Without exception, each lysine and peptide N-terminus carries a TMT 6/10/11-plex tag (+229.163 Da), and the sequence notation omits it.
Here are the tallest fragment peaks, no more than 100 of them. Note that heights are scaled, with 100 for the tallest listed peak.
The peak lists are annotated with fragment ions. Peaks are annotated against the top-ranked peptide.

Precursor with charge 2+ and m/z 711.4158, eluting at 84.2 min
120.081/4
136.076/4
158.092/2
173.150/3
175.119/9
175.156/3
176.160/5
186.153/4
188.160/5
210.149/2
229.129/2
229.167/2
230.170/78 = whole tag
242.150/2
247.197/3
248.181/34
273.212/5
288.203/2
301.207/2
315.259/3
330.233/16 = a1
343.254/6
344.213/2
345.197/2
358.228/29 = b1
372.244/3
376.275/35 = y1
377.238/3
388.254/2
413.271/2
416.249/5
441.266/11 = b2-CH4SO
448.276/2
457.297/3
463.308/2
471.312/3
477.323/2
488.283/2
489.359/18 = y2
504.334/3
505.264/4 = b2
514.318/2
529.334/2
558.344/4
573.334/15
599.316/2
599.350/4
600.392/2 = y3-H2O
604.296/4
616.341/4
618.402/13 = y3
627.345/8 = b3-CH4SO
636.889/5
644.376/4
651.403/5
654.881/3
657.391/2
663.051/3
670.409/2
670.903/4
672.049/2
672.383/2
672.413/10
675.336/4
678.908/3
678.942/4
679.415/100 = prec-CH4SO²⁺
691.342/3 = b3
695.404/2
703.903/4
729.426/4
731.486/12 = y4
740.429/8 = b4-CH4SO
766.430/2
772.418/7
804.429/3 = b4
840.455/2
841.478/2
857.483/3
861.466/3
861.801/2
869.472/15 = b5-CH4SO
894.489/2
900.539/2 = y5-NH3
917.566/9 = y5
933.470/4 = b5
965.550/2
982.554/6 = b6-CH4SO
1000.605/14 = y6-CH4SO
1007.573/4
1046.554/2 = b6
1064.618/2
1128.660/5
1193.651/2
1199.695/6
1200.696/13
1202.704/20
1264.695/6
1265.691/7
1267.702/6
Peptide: QM[Oxidation]WLEIK, probability 0.99
Molecular formula: C60[13C]8H110N12[15N]2O16S; Calculated monoisotopic mass: 1420.8154 Da; Share of listed intensity explained: 54%; Cleavages seen: 6 of 6; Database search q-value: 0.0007; Precursor neutral mass: 1420.817 Da; Residues whose order the peaks leave open: none

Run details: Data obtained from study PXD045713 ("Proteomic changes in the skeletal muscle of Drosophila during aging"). The sample was obtained from Drosophila melanogaster. Sample details: run type: fraction series; strain: w1118; material: thorax (skeletal muscle), male; mixed conditions: age 1 week and 8 weeks; fraction: 7. Proteins were cut into peptides with trypsin. For these measurements the instrument was Orbitrap Fusion and fragmentation was done by HCD.